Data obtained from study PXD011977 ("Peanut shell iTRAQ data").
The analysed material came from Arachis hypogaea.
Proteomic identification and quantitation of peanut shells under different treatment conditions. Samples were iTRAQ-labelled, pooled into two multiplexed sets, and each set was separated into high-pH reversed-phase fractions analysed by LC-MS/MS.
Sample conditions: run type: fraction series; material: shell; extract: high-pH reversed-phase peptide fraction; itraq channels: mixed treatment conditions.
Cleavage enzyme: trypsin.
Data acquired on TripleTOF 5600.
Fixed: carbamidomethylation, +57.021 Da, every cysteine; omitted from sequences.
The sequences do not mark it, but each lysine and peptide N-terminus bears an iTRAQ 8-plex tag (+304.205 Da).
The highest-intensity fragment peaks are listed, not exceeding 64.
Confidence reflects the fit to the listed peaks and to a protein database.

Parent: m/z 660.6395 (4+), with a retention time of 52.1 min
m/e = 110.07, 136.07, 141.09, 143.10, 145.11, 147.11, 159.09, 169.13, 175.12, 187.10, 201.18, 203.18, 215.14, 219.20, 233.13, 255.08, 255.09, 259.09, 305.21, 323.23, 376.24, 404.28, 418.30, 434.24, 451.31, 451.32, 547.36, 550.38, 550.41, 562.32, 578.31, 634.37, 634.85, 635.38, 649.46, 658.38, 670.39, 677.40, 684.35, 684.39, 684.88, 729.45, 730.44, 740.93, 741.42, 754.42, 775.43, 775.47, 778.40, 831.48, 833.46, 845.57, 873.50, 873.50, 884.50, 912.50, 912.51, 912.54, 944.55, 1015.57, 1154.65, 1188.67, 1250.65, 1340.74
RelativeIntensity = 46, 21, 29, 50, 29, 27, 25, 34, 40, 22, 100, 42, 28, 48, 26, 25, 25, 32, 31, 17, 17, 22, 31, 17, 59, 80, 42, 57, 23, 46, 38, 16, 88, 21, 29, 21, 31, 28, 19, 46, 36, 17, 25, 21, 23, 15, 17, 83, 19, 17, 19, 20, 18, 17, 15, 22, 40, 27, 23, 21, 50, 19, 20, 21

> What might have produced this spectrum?
#1 ELLDHLENVLANEPVVVK, probability 99%

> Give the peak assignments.
imm. H (110.07) | y1 (451.32) | y2 (550.38) | b8(2+) (634.85) | y3 (649.46) | b9(2+) (684.39) | b10(2+) (740.93) | b4 (775.47) | b12(2+) (833.46) | y5 (845.57) | b5 (912.51) | b7 (1154.65) | b8-18 (1250.65)

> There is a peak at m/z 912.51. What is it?
m/z 912.51 is assigned as b5, that is, the first 5 residues (ELLDH), charge 1+.